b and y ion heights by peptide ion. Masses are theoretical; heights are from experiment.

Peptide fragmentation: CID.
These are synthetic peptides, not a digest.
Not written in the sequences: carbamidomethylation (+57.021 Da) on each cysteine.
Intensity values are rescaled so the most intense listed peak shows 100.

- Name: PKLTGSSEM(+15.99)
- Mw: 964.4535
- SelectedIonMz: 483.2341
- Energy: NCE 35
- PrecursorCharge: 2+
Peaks
* 166.053 56.35 <y1+>
* 226.155 25.34 <b2+>
* 295.096 11.27 <y2+>
* 339.239 26.76 <b3+>
* 382.128 22.53 <y3+>
* 400.711 21.13 <b8++>
* 434.708 5.63 <y8++>
* 440.287 50.68 <b4+>
* 469.160 15.49 <y4+>
* 497.308 11.27 <b5+>
* 526.181 30.98 <y5+>
* 584.340 40.84 <b6+>
* 627.229 32.40 <y6+>
* 671.372 21.13 <b7+>
* 740.313 32.40 <y7+>
* 800.415 100.00 <b8+>
* 868.408 8.45 <y8+>

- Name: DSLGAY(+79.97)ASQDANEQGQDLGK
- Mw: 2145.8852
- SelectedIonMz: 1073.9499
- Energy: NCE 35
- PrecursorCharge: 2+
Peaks
* 316.150 4.00 <b3+>
* 317.218 9.00 <y3+>
* 373.172 3.00 <b4+>
* 432.245 18.99 <y4+>
* 530.257 3.00 <y10++>
* 560.304 21.00 <y5+>
* 587.770 2.00 <y11++>
* 617.325 37.01 <y6+>
* 687.239 24.00 <b6+>
* 745.384 28.00 <y7+>
* 758.276 47.00 <b7+>
* 845.308 26.00 <b8+>
* 852.349 17.00 <y15++>
* 874.427 22.00 <y8+>
* 887.868 8.00 <y16++>
* 973.366 60.01 <b9+>
* 988.469 83.98 <y9+>
* 1016.436 31.01 <y19++>
* 1059.506 48.00 <y10+>
* 1088.393 14.00 <b10+>
* 1159.430 40.99 <b11+>
* 1174.533 100.00 <y11+>
* 1273.473 15.00 <b12+>
* 1302.592 42.99 <y12+>
* 1389.624 79.00 <y13+>
* 1402.516 40.99 <b13+>
* 1460.661 73.00 <y14+>
* 1530.574 24.00 <b14+>
* 1587.596 17.00 <b15+>
* 1703.691 35.01 <y15+>
* 1715.654 20.00 <b16+>
* 1830.681 15.00 <b17+>
* 1831.749 17.00 <y17+>
* 1943.766 21.00 <b18+>

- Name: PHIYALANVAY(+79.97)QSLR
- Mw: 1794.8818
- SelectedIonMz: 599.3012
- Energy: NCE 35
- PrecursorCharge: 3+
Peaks
* 175.119 2.00 <y1+>
* 235.119 3.00 <b2+>
* 288.203 7.00 <y2+>
* 348.203 2.00 <b3+>
* 373.665 2.00 <y5++>
* 375.235 9.00 <y3+>
* 383.716 6.00 <b7++>
* 409.184 33.01 <y6++>
* 440.737 36.01 <b8++>
* 458.718 21.00 <y7++>
* 490.272 93.02 <b9++>
* 503.294 28.00 <y4+>
* 511.266 7.00 <b4+>
* 515.740 17.00 <y8++>
* 525.790 29.00 <b10++>
* 551.258 21.00 <y9++>
* 582.303 20.00 <b5+>
* 607.800 1.00 <y10++>
* 643.319 1.00 <y11++>
* 647.305 15.00 <b11++>
* 695.388 22.00 <b6+>
* 711.334 11.00 <b12++>
* 724.850 2.00 <y12++>
* 746.323 58.01 <y5+>
* 754.850 9.00 <b13++>
* 766.425 15.00 <b7+>
* 781.392 3.00 <y13++>
* 811.392 9.00 <b14++>
* 817.360 100.00 <y6+>
* 849.922 2.00 <y14++>
* 880.468 37.01 <b8+>
* 916.429 6.00 <y7+>
* 979.536 14.00 <b9+>
* 1030.472 2.00 <y8+>
* 1050.573 3.00 <b10+>